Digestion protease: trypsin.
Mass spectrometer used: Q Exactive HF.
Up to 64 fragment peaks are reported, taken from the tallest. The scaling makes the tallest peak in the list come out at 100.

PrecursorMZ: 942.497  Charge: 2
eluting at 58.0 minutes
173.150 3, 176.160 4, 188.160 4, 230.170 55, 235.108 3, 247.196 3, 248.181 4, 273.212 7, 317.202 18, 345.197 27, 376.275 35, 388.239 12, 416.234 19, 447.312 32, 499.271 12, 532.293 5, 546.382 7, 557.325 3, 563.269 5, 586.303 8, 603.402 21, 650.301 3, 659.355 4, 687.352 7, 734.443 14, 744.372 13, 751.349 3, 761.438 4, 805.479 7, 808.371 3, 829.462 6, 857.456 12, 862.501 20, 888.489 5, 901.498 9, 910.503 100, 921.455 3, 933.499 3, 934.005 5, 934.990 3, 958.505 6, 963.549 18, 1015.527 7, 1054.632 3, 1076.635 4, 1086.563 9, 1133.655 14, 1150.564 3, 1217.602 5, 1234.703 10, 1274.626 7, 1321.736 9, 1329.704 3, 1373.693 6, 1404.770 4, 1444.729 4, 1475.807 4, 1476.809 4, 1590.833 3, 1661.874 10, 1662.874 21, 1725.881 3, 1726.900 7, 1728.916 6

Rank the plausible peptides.
[+229.1629]-DAM[+15.9949]STGLTGAMGVAK[+229.1629], 99%

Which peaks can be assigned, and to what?
376.275: y1 | 447.312: y2 | 546.382: y3 | 603.402: y4 | 734.443: y5 | 805.479: y6 | 862.501: y7 | 963.549: y8 | 1076.635: y9 | 1133.655: y10 | 1234.703: y11 | 1321.736: y12 | 345.197: b1 | 416.234: b2 | 563.269: b3 | 650.301: b4 | 751.349: b5 | 808.371: b6 | 921.455: b7 | 1150.564: b10 | 1404.770: y13-CH4SO | 1475.807: y14-CH4SO | 499.271: b3-CH4SO | 586.303: b4-CH4SO | 687.352: b5-CH4SO | 744.372: b6-CH4SO | 857.456: b7-CH4SO | 958.505: b8-CH4SO | 1015.527: b9-CH4SO | 1086.563: b10-CH4SO | 1217.602: b11-CH4SO | 1274.626: b12-CH4SO | 1373.693: b13-CH4SO | 1444.729: b14-CH4SO | 317.202: a1 | 388.239: a2 | 910.503: precursor-CH4SO 2+ | 933.499: precursor-H2O 2+ | 230.170: intact tag | 934.005: precursor-H2O 2+ isotope | 1476.809: y14-CH4SO isotope

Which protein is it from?
Perilipin-4 (PLIN4, A0A3Q2LFC7), residues 400 to 414.

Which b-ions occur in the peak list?
b1, b2, b3, b4, b5, b6, b7 and b10.

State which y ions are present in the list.
y1, y2, y3, y4, y5, y6, y7, y8, y9, y10, y11 and y12.

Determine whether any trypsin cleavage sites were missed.
None.